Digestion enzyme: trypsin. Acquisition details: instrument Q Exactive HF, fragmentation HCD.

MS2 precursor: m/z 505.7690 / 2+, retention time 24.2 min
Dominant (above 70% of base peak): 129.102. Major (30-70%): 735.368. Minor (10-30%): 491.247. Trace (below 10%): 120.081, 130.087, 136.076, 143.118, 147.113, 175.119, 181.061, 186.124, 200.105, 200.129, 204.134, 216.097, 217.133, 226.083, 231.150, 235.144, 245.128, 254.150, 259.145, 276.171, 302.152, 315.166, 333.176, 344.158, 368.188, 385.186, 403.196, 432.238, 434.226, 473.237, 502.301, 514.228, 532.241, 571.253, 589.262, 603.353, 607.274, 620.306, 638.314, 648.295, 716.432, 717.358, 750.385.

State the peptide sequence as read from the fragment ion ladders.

From precursor m/z 505.7690 and charge 2+, the neutral mass comes to 1009.523 Da.

Reading from the C-terminal end, the y series starts at water plus a proton (19.018):
y1 147.113: +128.095 = K
y2 204.134: +57.021 = G
y3 333.176: +129.042 = E
y4 434.226: +101.050 = T
y5 491.247: +57.021 = G
y6 638.314: +147.067 = F
y7 735.368: +97.054 = P
Taking the last y ion from MH+ leaves 275.16 = tentatively F + K, order unknown

From these steps alone: <275.16>PFGTEGK.

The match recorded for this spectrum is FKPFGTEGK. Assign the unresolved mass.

275.16 = FK (calculated 275.163)
The whole peptide comes to 1009.523 Da, against 1009.523 measured.

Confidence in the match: 99%
Interpreted peaks:
mz,ion
147.113,y1 +K
204.134,y2 +G
333.176,y3 +E
434.226,y4 +T
491.247,y5 +G
638.314,y6 +F
735.368,y7 +P
368.188,y7++
432.238,y8++ +K
276.171,b2 +FK
129.102,y1-H2O
130.087,y1-NH3
186.124,y2-H2O
315.166,y3-H2O
473.237,y5-H2O
620.306,y6-H2O
717.358,y7-H2O
259.145,b2-NH3
217.133,int. PF-CO
245.128,int. PF
302.152,int. PFG
403.196,int. PFGT
532.241,int. PFGTE
589.262,int. PFGTEG
120.081,imm(F)